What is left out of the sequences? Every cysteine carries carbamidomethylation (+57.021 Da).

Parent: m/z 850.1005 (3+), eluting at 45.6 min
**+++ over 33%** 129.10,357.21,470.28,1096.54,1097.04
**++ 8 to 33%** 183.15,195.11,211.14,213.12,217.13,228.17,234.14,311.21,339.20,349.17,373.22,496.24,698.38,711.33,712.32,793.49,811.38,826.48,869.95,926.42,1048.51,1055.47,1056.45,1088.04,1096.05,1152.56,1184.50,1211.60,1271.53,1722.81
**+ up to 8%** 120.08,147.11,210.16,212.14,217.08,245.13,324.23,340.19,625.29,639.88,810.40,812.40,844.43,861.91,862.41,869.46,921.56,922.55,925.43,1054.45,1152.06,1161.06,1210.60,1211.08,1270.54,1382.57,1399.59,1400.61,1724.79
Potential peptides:
- KVEPPFKPLLQSEEDVSQ[Deamidated]FDSK, 99%
Modified residues: deamidation on Q18
Theoretical neutral mass: 2547.2745 Da
Error: +2.0 ppm
Precursor neutral mass: 2547.280 Da
Order taken from the database: P4-F6, P8-L10, E13-D15
Fragment assignments:
  1097.04 y19^2 isotope
  129.10 y1-18
  1096.54 y19^2
  357.21 b3
  470.28 int PPFK
  234.14 y2
  1271.53 y11
  339.20 b3-18
  712.32 y6
  496.24 y4
  1152.56 y20-17^2
  1722.81 y15
  195.11 int PP
  211.14 b2-17
  826.48 b7
  811.38 y7
  349.17 y3
  1184.50 y10
  217.13 int PF-28
  228.17 b2
  373.22 int PFK
  1088.04 y19-17^2
  869.95 b15^2 isotope
  698.38 b6
  1382.57 y12-17
  1161.06 y20^2
  844.43 precursor-17^3
  1152.06 y20-18^2
  625.29 y5
  862.41 y15^2 isotope
  210.16 b2-18
  1399.59 y12
  147.11 y1
  217.08 int SE
  324.23 int PLL
  1210.60 y21^2
  245.13 int PF
  340.19 b3-17
  861.91 y15^2
  120.08 imm. F
  869.46 b15^2

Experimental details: Sample organism: Homo sapiens. For digestion, trypsin was used. Tandem mass spectra were obtained by HCD.